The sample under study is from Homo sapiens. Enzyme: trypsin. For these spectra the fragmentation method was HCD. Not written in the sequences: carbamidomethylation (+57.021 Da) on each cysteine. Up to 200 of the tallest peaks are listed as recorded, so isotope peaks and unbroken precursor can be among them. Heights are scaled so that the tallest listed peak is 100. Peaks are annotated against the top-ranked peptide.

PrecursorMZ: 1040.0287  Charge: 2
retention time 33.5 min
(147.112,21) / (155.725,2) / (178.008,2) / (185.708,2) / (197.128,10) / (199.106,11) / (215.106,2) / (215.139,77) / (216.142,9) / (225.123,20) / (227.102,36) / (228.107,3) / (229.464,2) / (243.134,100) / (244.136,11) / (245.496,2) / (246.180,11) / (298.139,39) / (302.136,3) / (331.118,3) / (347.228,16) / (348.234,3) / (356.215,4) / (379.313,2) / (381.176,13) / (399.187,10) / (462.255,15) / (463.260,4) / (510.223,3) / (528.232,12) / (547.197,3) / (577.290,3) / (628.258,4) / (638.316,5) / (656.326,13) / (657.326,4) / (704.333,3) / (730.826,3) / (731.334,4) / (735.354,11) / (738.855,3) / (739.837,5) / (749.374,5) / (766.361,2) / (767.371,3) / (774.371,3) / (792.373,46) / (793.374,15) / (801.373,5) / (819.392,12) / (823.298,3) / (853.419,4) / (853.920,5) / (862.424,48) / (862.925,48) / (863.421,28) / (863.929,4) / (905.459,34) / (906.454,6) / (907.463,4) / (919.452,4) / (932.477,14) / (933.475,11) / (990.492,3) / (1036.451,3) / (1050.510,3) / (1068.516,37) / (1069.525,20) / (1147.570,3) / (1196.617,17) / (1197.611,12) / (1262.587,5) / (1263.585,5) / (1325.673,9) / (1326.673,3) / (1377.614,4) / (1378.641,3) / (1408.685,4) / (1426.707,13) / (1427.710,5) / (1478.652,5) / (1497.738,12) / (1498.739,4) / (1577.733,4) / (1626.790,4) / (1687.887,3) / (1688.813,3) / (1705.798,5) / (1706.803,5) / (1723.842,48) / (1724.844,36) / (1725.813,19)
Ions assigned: y1 +K 147.112; y2 +V 246.180; y3 +T 347.228; y4 +D 462.255; y5 +D 577.290; y7 +GT 735.354; y8 +G 792.373; y9 +L 905.459; y10 +Y 1068.516; y11 +K 1196.617; y12 +E 1325.673; y13 +T 1426.707; y14 +A 1497.738; y14^2 749.374; y15 +E 1626.790; y16 +P 1723.842; y16^2 862.424; b2 +EL 243.134; b3 +I 356.215; y8-H2O 774.371; y10-H2O 1050.510; y13-H2O 1408.685; y16-H2O^2 853.419; y16-NH3^2 853.920; b2-H2O 225.123; a2 215.139; int. PE-CO 199.106; int. PE 227.102; int. PEA 298.139; int. EAT 302.136; int. PEAT 399.187; int. PEATE 528.232; int. PEATEK 656.326; a2 13C 216.142; int. PE 13C 228.107; b2 13C 244.136; y3 13C 348.234; y4 13C 463.260; int. PEATEK 13C 657.326; y8 13C 793.374; y16^2 13C 862.925; y16^2 13C2 863.421; y16^2 13C3 863.929; y10 13C 1069.525; y11 13C 1197.611; y12 13C 1326.673; y13 13C 1427.710; y14 13C 1498.739; y16 13C 1724.844
Best candidate: ELIPEATEKYLGGTDDTVK - confident, 99%
Bond coverage: 16 of 18; Protein's organism: Homo sapiens; Order taken from the database: E1-L2, G13-T14